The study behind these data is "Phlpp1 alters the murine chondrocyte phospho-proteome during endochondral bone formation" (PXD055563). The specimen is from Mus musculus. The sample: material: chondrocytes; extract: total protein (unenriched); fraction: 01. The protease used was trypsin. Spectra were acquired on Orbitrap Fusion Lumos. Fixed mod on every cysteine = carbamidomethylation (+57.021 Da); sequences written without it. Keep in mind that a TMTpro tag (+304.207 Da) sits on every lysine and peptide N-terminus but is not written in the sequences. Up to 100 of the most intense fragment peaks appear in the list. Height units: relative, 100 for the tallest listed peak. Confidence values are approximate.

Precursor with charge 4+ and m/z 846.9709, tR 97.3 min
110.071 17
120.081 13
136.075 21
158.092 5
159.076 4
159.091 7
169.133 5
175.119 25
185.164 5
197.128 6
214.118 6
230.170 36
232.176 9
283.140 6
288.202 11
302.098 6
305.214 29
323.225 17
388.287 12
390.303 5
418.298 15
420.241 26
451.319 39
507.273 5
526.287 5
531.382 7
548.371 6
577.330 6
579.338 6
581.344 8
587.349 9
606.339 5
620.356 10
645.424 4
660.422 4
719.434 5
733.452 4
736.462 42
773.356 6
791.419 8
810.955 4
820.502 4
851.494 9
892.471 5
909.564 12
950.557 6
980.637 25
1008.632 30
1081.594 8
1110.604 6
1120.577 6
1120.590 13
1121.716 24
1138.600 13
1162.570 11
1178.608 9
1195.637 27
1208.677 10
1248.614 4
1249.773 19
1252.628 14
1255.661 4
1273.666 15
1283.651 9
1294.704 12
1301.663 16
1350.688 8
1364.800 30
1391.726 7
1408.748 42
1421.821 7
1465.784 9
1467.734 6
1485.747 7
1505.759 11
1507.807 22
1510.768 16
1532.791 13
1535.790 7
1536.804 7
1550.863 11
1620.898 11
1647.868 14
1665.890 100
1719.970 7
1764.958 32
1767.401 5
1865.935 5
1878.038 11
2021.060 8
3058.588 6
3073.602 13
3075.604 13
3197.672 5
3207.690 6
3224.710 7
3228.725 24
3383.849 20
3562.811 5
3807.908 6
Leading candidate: DKGVLQDGEDVLVNVNMVDKER
Posterior probability: 99%
Modified residues: only the fixed ones
Elemental formula: C127[13C]21H249N33[15N]6O47S
Precursor error: +0.1 ppm
Share of listed intensity explained: 49%
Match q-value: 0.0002
Protein match: U4/U6.U5 tri-snRNP-associated protein 1 (Sart1, Q9Z315)
Residues: 278-299
Protein's organism: Mus musculus
Residues whose order the peaks leave open: K2-G3, K20-E21
Identified fragments: y1-NH3 = 158.09 | y1 = 175.12 | int(VN) = 214.12 | int(DGE) = 302.10 | tag ion = 305.21 | b1 = 420.24 | y3-NH3 = 719.43 | y3 = 736.46 | y11²⁺ = 810.96 | y4 = 851.49 | b3 = 909.56 | y5 = 950.56 | a4 = 980.64 | b4 = 1008.63 | y6 = 1081.59 | b5 = 1121.72 | y7-NH3 = 1178.61 | y7 = 1195.64 | b6 = 1249.77 | y8 = 1294.70 | b7 = 1364.80 | y9-NH3 = 1391.73 | y9 = 1408.75 | b8 = 1421.82 | y10 = 1507.81 | b9 = 1550.86 | y11 = 1620.90 | b10-H2O = 1647.87 | b10 = 1665.89 | y12 = 1719.97 | b11 = 1764.96 | b12 = 1878.04 | y15 = 2021.06